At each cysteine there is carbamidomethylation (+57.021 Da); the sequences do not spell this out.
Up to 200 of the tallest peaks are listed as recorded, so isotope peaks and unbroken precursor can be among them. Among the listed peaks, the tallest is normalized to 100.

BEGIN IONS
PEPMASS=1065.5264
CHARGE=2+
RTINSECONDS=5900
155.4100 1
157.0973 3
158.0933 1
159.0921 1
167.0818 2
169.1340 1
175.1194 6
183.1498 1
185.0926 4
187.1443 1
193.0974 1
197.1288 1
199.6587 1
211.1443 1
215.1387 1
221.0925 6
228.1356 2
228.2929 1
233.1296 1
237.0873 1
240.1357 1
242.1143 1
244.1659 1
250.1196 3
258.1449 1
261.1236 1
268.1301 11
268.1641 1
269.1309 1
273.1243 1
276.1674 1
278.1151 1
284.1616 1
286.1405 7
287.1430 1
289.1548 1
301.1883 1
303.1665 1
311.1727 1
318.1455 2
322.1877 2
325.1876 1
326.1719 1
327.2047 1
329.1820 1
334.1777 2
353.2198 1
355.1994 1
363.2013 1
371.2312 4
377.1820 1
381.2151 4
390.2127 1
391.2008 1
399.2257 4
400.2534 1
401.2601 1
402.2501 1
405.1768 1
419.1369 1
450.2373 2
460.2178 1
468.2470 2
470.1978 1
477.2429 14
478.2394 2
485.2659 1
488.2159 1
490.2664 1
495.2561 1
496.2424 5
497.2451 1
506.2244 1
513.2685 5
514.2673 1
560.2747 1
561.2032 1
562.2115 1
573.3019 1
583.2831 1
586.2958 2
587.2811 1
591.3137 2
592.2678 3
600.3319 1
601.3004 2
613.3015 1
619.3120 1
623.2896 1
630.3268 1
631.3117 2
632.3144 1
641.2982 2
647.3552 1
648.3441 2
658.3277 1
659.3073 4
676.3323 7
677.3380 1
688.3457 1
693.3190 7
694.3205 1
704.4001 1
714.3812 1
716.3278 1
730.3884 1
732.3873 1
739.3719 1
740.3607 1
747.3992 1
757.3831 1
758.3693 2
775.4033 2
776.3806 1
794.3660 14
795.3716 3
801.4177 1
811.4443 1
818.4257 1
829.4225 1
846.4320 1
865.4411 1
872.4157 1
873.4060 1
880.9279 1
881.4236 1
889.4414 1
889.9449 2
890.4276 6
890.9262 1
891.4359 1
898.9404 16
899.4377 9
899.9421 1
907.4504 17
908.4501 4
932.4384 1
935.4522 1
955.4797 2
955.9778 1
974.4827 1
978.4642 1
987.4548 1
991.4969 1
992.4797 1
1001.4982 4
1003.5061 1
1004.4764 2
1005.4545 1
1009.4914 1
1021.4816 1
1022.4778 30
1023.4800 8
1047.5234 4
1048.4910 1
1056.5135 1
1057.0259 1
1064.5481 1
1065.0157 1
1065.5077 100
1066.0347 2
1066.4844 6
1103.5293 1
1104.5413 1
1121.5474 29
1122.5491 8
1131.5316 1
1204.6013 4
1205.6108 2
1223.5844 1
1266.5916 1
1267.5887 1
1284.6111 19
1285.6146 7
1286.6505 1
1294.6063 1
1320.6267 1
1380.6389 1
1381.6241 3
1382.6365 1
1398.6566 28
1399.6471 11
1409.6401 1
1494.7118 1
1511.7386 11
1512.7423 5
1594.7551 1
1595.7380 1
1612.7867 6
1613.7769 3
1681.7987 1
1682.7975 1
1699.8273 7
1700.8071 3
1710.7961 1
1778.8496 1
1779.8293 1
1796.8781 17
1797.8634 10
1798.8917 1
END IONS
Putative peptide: YGIPSTLNYVDLTTDSNTR
Probability: 99%
Alternatives: none
Elemental formula: C92H144N24O34
Calculated mass: 2129.0277 Da
Precursor mass error: +5.0 ppm
Intensity explained: 60%
Cleavages seen: 17 of 18
Residues whose order the peaks leave open: Y1-G2
Fragment matches:
mz,ion
1022.4778,y9
1121.5474,y10
1398.6566,y12
1284.6111,y11
1796.8781,y16
907.4504,y8
898.9404,y16(2+)
794.3660,y7
477.2429,y4
1511.7386,y13
268.1301,int PST-18
899.4377,y16(2+) iso1
1023.4800,y9 iso1
1122.5491,y10 iso1
693.3190,y6
286.1405,int PST
1699.8273,y15
676.3323,int PSTLNY
1285.6146,y11 iso1
221.0925,b2
890.4276,y8-17
175.1194,y1
1612.7867,y14
513.2685,int PSTLN
1512.7423,y13 iso1
399.2257,int IPST
185.0926,int PS
908.4501,y8 iso1
1613.7769,y14 iso1
592.2678,y5
1381.6241,y12-17
250.1196,int NY-28
795.3716,y7 iso1
157.0973,int PS-28
334.1777,b3
167.0818,int PS-18
601.3004,b6-18
1004.4764,y9-18
228.1356,int LN
955.4797,y17(2+)
591.3137,a6
677.3380,int PSTLNY iso1
390.2127,y3
619.3120,b6
694.3205,y6 iso1
215.1387,int TL
891.4359,y8-17 iso1
276.1674,y2
1778.8496,y16-18
1103.5293,y10-18
1104.5413,y10-18 iso1
278.1151,int NY
183.1498,int IP-28
187.1443,int TL-28
197.1288,int TL-18
391.2008,int LNY
355.1994,int GIPS
1382.6365,y12-17 iso1
846.4320,b8
714.3812,b7-18
329.1820,int TLN
514.2673,int PSTLN iso1
1005.4545,y9-17
1056.5135,p-18(2+)
269.1309,int PST-18 iso1
311.1727,int TLN-18
1380.6389,y12-18
193.0974,a2
1266.5916,y11-18
1494.7118,y13-17
490.2664,int LNYV
889.4414,y8-18
1681.7987,y15-18
899.9421,y16(2+) iso2
1682.7975,y15-18 iso1
460.2178,y4-17
211.1443,int IP
158.0933,y1-17
955.9778,y17(2+) iso1
377.1820,int NYV
992.4797,b9-17
287.1430,int PST iso1
991.4969,b9-18
268.1641,int GIP
1267.5887,y11-18 iso1

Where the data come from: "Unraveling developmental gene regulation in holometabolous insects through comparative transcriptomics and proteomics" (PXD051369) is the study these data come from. Species: Bombyx mori. The proteins were cleaved with trypsin. Fragmentation was carried out by HCD, with Orbitrap Exploris 480 as the instrument.